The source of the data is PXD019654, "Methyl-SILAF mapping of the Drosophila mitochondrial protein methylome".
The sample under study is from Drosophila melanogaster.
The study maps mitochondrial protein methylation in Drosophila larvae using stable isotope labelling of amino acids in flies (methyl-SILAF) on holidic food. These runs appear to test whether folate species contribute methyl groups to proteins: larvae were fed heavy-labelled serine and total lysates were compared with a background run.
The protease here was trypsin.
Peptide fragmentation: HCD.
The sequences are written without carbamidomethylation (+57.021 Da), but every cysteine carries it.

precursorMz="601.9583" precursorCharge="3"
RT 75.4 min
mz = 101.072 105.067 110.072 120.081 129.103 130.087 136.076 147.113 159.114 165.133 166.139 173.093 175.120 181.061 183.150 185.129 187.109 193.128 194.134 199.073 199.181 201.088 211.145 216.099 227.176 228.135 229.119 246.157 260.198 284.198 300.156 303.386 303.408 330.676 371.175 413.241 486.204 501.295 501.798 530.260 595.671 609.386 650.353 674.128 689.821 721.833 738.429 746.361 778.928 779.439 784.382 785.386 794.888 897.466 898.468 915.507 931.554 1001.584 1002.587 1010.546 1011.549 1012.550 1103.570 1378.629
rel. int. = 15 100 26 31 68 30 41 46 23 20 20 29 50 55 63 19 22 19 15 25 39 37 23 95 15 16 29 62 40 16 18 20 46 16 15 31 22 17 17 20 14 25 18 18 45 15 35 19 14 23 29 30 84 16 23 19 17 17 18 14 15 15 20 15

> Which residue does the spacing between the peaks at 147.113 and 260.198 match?
gap=113.085; residue=leucine or isoleucine (L/I); residue mass=113.084

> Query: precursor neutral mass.
Multiplying (m/z − 1.00728) by 3 gives a neutral mass of 1802.853 Da.

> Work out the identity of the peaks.
m/z 101.072: immonium Q
m/z 110.072: immonium H
m/z 120.081: immonium F
m/z 129.103: y1-H2O
m/z 130.087: y1-NH3
m/z 147.113: y1
m/z 199.073: b2-NH3
m/z 216.099: b2
m/z 260.198: y2
m/z 371.175: internal PLC
m/z 486.204: internal PLCD
m/z 530.260: y13^3
m/z 650.353: y5
m/z 689.821: y11^2
m/z 746.361: y12^2
m/z 794.888: y13^2
m/z 915.507: y7
m/z 1103.570: y9
m/z 1378.629: y11

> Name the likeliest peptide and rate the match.
SQPLCDGMHKNEFLK
Estimated probability: 99%